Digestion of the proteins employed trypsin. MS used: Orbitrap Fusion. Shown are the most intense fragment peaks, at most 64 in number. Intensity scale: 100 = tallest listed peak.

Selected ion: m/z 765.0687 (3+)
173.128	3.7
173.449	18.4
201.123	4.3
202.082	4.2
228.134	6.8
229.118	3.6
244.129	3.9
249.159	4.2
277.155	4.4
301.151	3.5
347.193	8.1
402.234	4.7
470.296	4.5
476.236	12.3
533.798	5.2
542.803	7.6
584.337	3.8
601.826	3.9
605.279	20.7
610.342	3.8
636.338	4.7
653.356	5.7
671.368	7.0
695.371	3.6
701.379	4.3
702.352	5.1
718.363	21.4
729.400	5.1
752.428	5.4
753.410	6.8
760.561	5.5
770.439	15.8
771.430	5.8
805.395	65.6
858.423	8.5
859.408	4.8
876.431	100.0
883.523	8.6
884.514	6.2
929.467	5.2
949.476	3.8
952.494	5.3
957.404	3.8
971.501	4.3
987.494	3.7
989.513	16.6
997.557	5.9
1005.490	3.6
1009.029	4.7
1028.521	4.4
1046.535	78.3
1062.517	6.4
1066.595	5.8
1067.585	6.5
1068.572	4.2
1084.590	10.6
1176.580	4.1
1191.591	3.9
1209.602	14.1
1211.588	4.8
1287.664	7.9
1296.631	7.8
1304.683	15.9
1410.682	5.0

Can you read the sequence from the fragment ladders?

Precursor neutral mass is 2292.184 Da (m/z 765.0687, charge state 3+).

From the C-terminus, the y series, with water plus one proton (19.018) as its origin:
y 347.193: +328.175 = a gap that this step does not resolve
y 476.236: +129.043 = E
y 605.279: +129.043 = E
y 718.363: +113.084 = L/I
y 805.395: +87.032 = S
y 876.431: +71.036 = A
y 989.513: +113.082 = L/I
y 1046.535: +57.022 = G
y 1209.602: +163.067 = Y
y 1296.631: +87.029 = S
y 1410.682: +114.051 = N
End of the y ladder to MH+: 882.51 = a gap that this step does not resolve

b series from the N-terminal end, starting value H+ (1.007):
b2 229.118: +228.111 = a gap that could be D + L/I, or E + V, or M + P
b4 470.296: +241.178 = a gap that could be K + L/I
b5 584.337: +114.041 = N
b6 671.368: +87.031 = S
b7 770.439: +99.071 = V
b8 883.523: +113.084 = L/I
b9 997.557: +114.034 = N
b10 1084.590: +87.033 = S
b12 1304.683: +220.093 = a gap that could be G + Y

Together the steps give [gap 228.111][gap 241.178]NSVLNSYGLASLEE[gap 328.175], with each open stretch written as its mass. L stands for leucine or isoleucine, which have the same mass.

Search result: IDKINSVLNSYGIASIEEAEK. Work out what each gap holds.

ID weighs 228.111, for the gap of 228.111.
KI weighs 241.179, for the gap of 241.178.
AEK weighs 328.175, for the gap of 328.175.
The peptide's calculated mass is 2292.185 Da.

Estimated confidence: 99%
Peak labels: {"a2": 201.123, "internal NS": 202.082, "internal IN": 228.134, "b2": 229.118, "internal DK": 244.129, "internal NSV": 301.151, "y3": 347.193, "b4": 470.296, "y4": 476.236, "b10-H2O²⁺": 533.798, "b10²⁺": 542.803, "b5": 584.337, "y5": 605.279, "b6-H2O": 653.356, "b6": 671.368, "y6": 718.363, "b7-H2O": 752.428, "b7-NH3": 753.410, "b7": 770.439, "y7": 805.395, "y8-H2O": 858.423, "y8-NH3": 859.408, "y8": 876.431, "b8": 883.523, "y9-H2O": 971.501, "y9": 989.513, "b9": 997.557, "y10-H2O": 1028.521, "y10": 1046.535, "b10-H2O": 1066.595, "b10": 1084.590, "y11-H2O": 1191.591, "y11": 1209.602, "b12-NH3": 1287.664, "y12": 1296.631, "b12": 1304.683, "y13": 1410.682}